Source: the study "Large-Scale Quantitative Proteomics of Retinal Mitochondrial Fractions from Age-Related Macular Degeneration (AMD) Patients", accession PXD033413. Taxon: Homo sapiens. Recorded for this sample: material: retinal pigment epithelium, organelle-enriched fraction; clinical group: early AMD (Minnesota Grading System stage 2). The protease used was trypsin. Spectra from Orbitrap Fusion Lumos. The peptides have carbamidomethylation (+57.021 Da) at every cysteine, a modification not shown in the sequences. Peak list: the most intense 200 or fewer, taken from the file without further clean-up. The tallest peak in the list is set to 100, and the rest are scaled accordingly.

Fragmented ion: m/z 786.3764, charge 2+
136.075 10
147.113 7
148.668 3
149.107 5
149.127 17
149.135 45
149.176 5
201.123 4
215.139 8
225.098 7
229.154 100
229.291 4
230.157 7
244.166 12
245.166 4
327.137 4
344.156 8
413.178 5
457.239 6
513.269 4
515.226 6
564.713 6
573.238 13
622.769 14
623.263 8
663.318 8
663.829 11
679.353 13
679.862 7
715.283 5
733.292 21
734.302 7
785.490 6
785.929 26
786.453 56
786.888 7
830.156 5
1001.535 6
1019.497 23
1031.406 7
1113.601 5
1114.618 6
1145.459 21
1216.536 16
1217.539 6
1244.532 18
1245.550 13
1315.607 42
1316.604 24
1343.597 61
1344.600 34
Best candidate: RENDMSPSNNVVPI (good, 90%)
Monoisotopic mass: 1570.7410 Da; Precursor mass error: -1.7 ppm; Cleavages seen: 6 of 13; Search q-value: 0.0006; Taxon: Homo sapiens; Cleavage: one end was not made by the enzyme
Matched peaks: {"229.154": "y2", "1343.597": "b12", "1315.607": "a12", "1344.600": "b12 isotope", "1316.604": "a12 isotope", "1145.459": "b10", "733.292": "b6", "1244.532": "b11", "1216.536": "a11", "622.769": "b11^2+", "573.238": "b10^2+", "734.302": "b6 isotope", "230.157": "y2 isotope", "1031.406": "b9", "515.226": "b4", "1217.539": "a11 isotope", "715.283": "b6-18", "413.178": "internal-PSNN"}